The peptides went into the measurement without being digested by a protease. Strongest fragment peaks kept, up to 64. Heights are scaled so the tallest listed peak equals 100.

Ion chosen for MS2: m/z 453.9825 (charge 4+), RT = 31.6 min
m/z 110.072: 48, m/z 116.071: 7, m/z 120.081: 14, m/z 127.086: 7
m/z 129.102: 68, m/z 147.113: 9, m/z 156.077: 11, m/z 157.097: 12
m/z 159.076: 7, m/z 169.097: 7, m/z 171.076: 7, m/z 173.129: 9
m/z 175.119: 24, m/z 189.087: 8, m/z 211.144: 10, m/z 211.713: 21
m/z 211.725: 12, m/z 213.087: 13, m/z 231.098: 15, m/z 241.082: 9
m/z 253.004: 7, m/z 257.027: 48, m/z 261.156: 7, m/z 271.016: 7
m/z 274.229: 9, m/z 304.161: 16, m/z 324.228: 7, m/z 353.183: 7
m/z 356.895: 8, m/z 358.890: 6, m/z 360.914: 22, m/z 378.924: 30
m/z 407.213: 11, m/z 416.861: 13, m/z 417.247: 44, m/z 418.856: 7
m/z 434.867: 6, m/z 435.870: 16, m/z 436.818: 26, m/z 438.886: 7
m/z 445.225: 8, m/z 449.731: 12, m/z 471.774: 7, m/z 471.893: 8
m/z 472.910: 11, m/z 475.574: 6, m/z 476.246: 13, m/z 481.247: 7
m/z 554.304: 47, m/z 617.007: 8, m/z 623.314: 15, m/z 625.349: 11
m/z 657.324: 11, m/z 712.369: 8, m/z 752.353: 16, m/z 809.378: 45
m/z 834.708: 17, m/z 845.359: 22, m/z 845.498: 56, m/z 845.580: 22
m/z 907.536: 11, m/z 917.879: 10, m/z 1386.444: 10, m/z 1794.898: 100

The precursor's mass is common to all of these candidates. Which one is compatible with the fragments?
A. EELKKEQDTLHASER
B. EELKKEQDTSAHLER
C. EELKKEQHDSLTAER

It is B, EELKKEQDTSAHLER. Matched fragment ions of the b and y series: 6 for A, 9 for B and 5 for C.

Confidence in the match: 0.99
Fragment annotation:
- 175.119: y1+
- 304.161: y2+
- 417.247: y3+
- 554.304: y4+
- 625.349: y5+
- 712.369: y6+
- 407.213: y7++
- 657.324: y11++
- 481.247: y12+++
- 241.082: b2-H2O+
- 231.098: a2+
- 449.731: p-NH3++++
- 110.072: imm H